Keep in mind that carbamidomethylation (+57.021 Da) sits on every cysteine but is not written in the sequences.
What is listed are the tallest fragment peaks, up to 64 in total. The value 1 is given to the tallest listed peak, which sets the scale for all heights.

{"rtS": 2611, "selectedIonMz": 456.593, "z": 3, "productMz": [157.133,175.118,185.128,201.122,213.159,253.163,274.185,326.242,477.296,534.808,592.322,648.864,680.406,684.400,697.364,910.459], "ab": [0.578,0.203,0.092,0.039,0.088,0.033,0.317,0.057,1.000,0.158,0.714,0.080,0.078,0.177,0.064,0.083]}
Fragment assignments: {"y1": 175.118, "y2": 274.185, "y6": 684.400, "y8²⁺": 477.296, "y9²⁺": 534.808, "y10²⁺": 592.322, "y11²⁺": 648.864, "b2": 185.128, "a2": 157.133}
Shortlist:
- ALDN(deam)IRPALEVR (prob. 99%)
Formula: C59H102N18O19
Calculated monoisotopic mass: 1366.7569 Da
Bond coverage: 7 of 11
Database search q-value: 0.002
Neutral mass: 1366.757 Da
Residues whose order the peaks leave open: I5-R6, P7-E10

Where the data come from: Recorded for this sample: organism: Homo sapiens; material: dental calculus (ancient). The proteins had been digested by trypsin. Measurements were performed with Q Exactive HF as the instrument.